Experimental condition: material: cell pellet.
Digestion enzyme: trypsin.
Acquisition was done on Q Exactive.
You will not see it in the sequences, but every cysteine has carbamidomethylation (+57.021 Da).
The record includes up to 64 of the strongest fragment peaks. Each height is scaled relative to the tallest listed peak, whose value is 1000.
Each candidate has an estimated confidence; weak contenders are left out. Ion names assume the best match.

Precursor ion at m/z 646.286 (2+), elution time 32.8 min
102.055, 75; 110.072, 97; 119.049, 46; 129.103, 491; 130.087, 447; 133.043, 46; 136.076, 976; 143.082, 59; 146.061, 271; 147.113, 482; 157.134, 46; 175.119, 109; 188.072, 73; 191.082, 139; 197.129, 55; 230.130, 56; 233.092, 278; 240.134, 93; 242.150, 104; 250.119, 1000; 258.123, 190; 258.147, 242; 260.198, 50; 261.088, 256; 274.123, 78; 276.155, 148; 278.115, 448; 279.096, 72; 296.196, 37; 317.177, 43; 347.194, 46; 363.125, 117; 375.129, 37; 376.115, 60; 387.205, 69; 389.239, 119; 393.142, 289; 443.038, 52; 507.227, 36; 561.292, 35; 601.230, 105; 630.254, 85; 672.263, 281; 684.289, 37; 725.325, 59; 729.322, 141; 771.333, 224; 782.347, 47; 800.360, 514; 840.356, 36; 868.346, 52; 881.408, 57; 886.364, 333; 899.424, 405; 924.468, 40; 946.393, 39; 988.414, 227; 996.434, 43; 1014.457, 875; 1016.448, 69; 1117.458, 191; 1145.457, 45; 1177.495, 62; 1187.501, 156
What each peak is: none
Potential peptides: not identified